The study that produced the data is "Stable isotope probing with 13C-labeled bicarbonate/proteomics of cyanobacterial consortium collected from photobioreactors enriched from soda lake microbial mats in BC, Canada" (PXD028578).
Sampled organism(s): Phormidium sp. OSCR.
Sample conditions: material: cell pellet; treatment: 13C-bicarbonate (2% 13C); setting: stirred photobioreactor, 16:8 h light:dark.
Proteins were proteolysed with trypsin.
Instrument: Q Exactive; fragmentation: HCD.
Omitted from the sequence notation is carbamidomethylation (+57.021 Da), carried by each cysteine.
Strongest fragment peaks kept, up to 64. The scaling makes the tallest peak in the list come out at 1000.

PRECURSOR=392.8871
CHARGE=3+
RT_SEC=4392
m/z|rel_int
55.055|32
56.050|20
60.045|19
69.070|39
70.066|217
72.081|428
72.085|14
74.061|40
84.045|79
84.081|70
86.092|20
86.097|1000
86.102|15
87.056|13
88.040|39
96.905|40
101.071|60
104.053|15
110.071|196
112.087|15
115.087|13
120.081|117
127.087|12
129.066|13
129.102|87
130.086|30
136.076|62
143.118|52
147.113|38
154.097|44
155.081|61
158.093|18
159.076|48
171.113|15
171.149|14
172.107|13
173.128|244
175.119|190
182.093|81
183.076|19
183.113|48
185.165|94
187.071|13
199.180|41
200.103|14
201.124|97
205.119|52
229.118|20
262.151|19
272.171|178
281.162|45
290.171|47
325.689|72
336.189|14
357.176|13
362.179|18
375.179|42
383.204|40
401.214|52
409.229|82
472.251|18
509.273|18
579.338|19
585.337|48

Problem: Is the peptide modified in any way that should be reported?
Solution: Negative.

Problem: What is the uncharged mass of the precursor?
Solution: The neutral mass is 1175.639 Da, from (m/z − 1.00728) × 3.

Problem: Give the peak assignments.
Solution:
y1 175.119
y2 272.171
y3 409.229
y3(2+) 205.119
y5 579.338
y5(2+) 290.171
y6(2+) 325.689
y7(2+) 383.204
b2 200.103
y1-NH3 158.093
b2-H2O 182.093
b2-NH3 183.076
b3-H2O 281.162
b5-H2O 509.273
a1 101.071
a2 172.107
int(AG) 129.066
int(AV-CO) 143.118
int(DA-CO) 159.076
int(AV) 171.113
int(DA) 187.071
int(ID-CO) 201.124
int(ID) 229.118
int(IDAG) 357.176
immonium P 70.066
immonium V 72.081
immonium Q-NH3 84.045
immonium L/I 86.097
immonium D 88.040
immonium H 110.071
immonium R-NH3 112.087

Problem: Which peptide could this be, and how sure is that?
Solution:
1) QAVIDAGLHPR - confident, 99%